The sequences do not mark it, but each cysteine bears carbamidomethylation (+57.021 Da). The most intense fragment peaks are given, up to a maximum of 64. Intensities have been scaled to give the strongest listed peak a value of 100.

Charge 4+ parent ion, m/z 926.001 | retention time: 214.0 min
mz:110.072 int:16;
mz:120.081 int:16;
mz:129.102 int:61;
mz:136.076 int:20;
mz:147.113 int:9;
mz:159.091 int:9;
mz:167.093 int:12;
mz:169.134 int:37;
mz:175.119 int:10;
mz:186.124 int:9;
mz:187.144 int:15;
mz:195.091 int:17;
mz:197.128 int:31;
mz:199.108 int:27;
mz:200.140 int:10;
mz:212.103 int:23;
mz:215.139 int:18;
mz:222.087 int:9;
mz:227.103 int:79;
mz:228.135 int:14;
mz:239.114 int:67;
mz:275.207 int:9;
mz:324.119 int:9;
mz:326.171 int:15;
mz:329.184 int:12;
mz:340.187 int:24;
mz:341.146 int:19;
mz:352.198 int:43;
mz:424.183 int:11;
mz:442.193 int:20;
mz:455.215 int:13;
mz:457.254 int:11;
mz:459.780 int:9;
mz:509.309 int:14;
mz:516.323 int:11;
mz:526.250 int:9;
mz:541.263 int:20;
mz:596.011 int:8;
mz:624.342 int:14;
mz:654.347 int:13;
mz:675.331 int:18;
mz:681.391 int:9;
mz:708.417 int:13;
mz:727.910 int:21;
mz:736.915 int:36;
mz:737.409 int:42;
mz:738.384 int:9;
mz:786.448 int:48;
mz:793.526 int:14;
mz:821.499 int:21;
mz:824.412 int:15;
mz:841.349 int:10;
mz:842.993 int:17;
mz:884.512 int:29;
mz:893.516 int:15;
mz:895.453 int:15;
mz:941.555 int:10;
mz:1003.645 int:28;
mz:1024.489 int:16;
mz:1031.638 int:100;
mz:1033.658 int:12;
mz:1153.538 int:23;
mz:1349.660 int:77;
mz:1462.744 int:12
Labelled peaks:
y1+ 147.113
y2+ 275.207
y4+ 509.309
y5+ 624.342
y7+ 824.412
y8+ 895.453
y9+ 1024.489
y10+ 1153.538
y12+ 1349.660
y12++ 675.331
y13+ 1462.744
b2+ 239.114
b3+ 352.198
b6+ 708.417
b7+ 821.499
b8++ 459.780
b9+ 1031.638
b9++ 516.323
b13++ 736.915
b14++ 786.448
b15++ 842.993
b16++ 893.516
b16+++ 596.011
y1-H2O+ 129.102
b13-H2O++ 727.910
b16-H2O++ 884.512
a9+ 1003.645
PV-CO internal 169.134
IT-CO internal 187.144
PV internal 197.128
PE-CO internal 199.108
AK internal 200.140
NP internal 212.103
IT internal 215.139
PE internal 227.103
QV internal 228.135
PVE internal 326.171
TIN internal 329.184
IPE internal 340.187
NPE internal 341.146
PESQ internal 442.193
PVEE internal 455.215
PVEEA internal 526.250
PESQV internal 541.263
PESQVI internal 654.347
imm H 110.072
imm Y 136.076
Proposed sequence: THLLSRLPIPESQVITINPELPVEEAAEDYAKK (confidence 99%)
Molecular formula: C166H270N42O53 | Calculated mass: 3699.9723 Da | Bond coverage: 20 of 32 | Protein match: 6-phosphogluconolactonase (PGLS, O95336) | Position in protein: 97-129 | Precursor neutral mass: 3699.975 Da | Residues the ladder does not order: T1-H2, L4-R6, P10-Q13, I17-E20, P22-V23, A27-E28, Y30-A31

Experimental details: Sample: Homo sapiens. The sample: material: peripheral blood mononuclear cells; treatment: inflammatory stimulation; extract: cytoplasmic protein fraction; method: Q Exactive, shotgun LC-MS/MS. Enzyme used for proteolysis: trypsin. Frag. method: HCD.